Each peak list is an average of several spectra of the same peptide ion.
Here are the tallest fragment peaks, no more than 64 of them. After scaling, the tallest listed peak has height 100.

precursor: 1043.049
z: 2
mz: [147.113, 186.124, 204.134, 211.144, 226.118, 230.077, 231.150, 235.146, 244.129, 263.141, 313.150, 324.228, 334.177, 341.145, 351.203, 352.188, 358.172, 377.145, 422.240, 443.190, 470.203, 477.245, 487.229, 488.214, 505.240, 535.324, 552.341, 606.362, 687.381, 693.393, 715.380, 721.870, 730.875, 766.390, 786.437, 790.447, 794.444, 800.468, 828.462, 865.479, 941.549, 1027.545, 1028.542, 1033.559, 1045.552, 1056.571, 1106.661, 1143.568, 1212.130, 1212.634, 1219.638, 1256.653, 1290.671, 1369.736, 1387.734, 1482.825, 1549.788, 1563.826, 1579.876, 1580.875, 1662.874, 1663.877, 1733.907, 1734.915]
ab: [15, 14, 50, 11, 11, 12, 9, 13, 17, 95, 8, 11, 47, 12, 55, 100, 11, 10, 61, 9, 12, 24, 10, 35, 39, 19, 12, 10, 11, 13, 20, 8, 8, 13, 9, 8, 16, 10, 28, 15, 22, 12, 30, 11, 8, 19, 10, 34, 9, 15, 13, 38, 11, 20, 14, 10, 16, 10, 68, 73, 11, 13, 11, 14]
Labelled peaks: y1+ = 147.113 | y2-H2O+ = 186.124 | y2+ = 204.134 | PL internal = 211.144 | b2-H2O+ = 226.118 | b2+ = 244.129 | PLL internal = 324.228 | y3-NH3+ = 334.177 | b3-H2O+ = 341.145 | y3+ = 351.203 | y4+ = 422.240 | b4-H2O+ = 488.214 | y5+ = 535.324 | PLLLD internal = 552.341 | y6+ = 606.362 | y7+ = 693.393 | y15++ = 790.447 | y8+ = 794.444 | y9+ = 865.479 | y10+ = 1028.542 | y11+ = 1143.568 | y12+ = 1256.653 | y13+ = 1369.736 | y14+ = 1482.825 | y15+ = 1579.876 | y15+ isotope = 1580.875
First choice: KDN[Deamidated]FPLLLDYATSAIAFGK [0.99]
Chemical formula: C98H149N21O29 | Theoretical neutral mass: 2084.0830 Da | Explained intensity: 51% | Source protein: Hydroxycarboxylate dehydrogenase B (hcxB, P30178) | Protein positions: 172-190 | Protein's organism: Escherichia coli | Order not shown by the fragments: K1-D2, N3-F4

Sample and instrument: The sample analysed here came from Escherichia coli. The experiment used HCD for fragmentation.